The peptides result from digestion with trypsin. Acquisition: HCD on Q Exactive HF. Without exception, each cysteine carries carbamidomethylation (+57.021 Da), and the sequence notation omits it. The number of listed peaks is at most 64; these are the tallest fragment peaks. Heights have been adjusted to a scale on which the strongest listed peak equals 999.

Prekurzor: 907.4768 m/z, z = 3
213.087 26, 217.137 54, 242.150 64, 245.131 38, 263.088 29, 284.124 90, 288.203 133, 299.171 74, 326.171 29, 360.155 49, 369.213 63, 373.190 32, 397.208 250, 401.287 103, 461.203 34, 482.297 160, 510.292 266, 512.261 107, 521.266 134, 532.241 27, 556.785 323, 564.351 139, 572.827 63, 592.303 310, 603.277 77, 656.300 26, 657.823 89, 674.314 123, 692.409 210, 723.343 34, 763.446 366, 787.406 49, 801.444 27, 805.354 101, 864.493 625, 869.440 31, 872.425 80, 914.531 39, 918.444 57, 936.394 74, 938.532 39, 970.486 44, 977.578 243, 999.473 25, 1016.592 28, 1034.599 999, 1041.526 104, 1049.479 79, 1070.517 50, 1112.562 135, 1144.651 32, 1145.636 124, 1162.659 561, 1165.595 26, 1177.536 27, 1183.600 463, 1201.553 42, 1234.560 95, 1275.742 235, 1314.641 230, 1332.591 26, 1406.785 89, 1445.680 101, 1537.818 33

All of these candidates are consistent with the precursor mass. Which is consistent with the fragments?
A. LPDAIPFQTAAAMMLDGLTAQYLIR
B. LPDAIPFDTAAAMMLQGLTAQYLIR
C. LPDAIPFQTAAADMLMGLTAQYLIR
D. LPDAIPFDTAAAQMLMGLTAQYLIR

Option B, LPDAIPFDTAAAMMLQGLTAQYLIR.

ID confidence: 0.98
Marked peaks: 1034.599 = y9+, 864.493 = y7+, 1162.659 = y10+, 1183.600 = b12+, 763.446 = y6+, 510.292 = b5+, 397.208 = b4+, 977.578 = y8+, 1275.742 = y11+, 1314.641 = b13+, 692.409 = y5+, 482.297 = a5+, 564.351 = y4+, 1112.562 = b11+, 288.203 = y2+, 1145.636 = y10-NH3+, 1041.526 = b10+, 401.287 = y3+, 1445.680 = b14+, 284.124 = internal PDA, 1406.785 = y12+, 603.277 = internal PFDTAA, 299.171 = internal LQG, 242.150 = internal LQ, 369.213 = a4+, 572.827 = y10-H2O++, 217.137 = internal ML-CO, 360.155 = internal PFD, 970.486 = b9+, 245.131 = internal ML, 461.203 = internal PFDT, 1537.818 = y13+, 1144.651 = y10-H2O+, 373.190 = internal MLQ, 869.440 = b8+, 326.171 = b3+, 263.088 = internal MM, 1016.592 = y9-H2O+, 532.241 = internal PFDTA, 213.087 = internal PD, 1165.595 = b12-H2O+